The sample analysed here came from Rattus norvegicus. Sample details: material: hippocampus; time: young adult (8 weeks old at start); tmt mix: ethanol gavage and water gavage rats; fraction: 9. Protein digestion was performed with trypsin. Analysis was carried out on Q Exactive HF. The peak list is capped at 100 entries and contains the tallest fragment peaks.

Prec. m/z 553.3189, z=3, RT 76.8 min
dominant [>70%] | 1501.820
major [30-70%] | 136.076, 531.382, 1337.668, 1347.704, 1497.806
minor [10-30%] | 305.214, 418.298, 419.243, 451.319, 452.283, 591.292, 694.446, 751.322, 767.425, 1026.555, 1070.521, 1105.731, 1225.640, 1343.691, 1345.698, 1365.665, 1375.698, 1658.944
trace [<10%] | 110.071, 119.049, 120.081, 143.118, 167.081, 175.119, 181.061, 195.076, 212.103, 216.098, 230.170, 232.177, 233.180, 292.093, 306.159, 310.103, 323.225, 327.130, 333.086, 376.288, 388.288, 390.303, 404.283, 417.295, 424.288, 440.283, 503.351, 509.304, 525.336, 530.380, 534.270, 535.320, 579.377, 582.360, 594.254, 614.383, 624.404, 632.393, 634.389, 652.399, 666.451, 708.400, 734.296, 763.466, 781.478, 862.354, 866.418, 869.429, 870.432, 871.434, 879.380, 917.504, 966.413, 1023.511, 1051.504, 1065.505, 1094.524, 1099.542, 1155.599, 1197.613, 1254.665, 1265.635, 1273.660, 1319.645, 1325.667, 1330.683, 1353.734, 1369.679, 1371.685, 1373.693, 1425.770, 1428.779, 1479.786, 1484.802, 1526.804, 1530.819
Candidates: none found
Observed mass: 1656.935 Da